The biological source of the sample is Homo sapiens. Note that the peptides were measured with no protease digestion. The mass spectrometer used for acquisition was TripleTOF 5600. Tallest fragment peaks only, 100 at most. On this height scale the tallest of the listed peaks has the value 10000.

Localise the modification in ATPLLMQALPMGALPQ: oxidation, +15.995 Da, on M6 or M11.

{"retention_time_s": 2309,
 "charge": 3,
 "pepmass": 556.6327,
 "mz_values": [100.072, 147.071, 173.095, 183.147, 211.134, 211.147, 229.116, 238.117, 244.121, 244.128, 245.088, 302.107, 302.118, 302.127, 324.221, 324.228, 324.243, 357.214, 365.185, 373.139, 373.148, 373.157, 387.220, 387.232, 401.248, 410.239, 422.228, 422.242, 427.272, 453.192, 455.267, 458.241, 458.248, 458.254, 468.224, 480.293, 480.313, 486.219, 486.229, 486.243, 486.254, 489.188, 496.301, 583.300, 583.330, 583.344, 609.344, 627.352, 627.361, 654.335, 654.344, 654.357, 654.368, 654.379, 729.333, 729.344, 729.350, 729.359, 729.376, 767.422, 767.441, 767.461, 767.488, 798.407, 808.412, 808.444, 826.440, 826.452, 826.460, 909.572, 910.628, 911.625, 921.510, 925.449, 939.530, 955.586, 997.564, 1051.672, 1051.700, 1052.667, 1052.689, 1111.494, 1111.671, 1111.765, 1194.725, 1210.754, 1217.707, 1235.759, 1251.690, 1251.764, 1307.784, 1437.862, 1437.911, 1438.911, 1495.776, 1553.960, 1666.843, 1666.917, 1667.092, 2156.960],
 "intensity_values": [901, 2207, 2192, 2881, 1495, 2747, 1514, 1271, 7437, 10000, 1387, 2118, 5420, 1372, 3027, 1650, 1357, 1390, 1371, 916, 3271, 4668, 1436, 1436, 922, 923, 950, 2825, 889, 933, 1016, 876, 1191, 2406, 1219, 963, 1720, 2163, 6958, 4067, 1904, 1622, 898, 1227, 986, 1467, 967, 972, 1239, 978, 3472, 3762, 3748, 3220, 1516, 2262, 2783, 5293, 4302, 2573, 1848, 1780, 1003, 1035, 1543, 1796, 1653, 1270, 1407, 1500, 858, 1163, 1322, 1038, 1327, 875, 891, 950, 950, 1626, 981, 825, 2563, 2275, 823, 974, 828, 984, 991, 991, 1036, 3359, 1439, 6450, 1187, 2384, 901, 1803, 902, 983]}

With the modification on M11 there is a fit to b6+ at 627.352, y7+ at 729.359 and b9+ at 939.530; with it on M6 there is not. The peptide is ATPLLMQALPM(ox)GALPQ, with the modification on M11.

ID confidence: 99%
Assignments: 147.071: y1+, 244.128: y2+, 357.214: y3+, 729.359: y7+, 1495.776: y14+, 173.095: b2+, 496.301: b5+, 627.352: b6+, 826.452: b8+, 939.530: b9+, 410.239: y4-H2O+, 609.344: b6-H2O+, 808.444: b8-H2O+, 921.510: b9-H2O+